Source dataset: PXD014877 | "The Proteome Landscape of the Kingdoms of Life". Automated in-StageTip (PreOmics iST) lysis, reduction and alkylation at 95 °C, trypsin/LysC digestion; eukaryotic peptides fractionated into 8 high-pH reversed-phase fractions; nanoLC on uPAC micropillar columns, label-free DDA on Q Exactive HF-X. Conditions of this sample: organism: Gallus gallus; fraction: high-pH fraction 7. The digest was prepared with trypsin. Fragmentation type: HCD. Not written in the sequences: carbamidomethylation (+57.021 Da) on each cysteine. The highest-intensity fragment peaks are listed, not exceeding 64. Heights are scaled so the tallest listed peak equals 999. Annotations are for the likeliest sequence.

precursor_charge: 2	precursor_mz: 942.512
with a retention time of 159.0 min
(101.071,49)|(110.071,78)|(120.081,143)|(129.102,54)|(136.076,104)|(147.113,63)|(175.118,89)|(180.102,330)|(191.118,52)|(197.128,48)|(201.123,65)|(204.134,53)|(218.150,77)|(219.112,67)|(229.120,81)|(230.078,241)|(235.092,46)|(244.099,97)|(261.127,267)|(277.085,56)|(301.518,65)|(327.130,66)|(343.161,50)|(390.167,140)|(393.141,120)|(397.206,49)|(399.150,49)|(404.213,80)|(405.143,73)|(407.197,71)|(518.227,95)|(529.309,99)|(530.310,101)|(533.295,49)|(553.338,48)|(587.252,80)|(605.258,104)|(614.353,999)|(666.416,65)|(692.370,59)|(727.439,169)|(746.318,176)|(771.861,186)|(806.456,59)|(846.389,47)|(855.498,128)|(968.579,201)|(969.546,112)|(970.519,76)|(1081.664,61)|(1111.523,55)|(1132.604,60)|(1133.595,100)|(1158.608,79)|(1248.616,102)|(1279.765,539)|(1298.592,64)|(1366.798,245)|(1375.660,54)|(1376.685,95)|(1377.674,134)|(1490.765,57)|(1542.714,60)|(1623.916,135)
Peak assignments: {"101.071": "immonium Q", "129.102": "y1-H2O", "147.113": "y1", "197.128": "b2-CH4SO", "201.123": "y2-NH3", "218.150": "y2", "261.127": "b2", "277.085": "internal M[+15.9949]E", "390.167": "b3", "397.206": "internal PLGE", "404.213": "y4", "405.143": "internal M[+15.9949]EQ", "518.227": "b4", "553.338": "internal PTLLQ", "587.252": "b5-H2O", "605.258": "b5", "614.353": "y6", "666.416": "internal PTLLQI", "727.439": "y7", "855.498": "y8", "968.579": "y9", "1081.664": "y10", "1279.765": "y12", "1366.798": "y13", "1623.916": "y15"}
Sequences that fit: {"IM[+15.9949]EQSPTLLQIPLGEAK": "secure, 99%"}
Mods: oxidation on M2
Molecular formula: C83H142N20O27S
Theoretical neutral mass: 1883.0074 Da
Share of listed intensity explained: 52%
Backbone bonds with an ion: 12 of 16
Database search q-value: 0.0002
Species: Gallus gallus
Observed mass: 1883.009 Da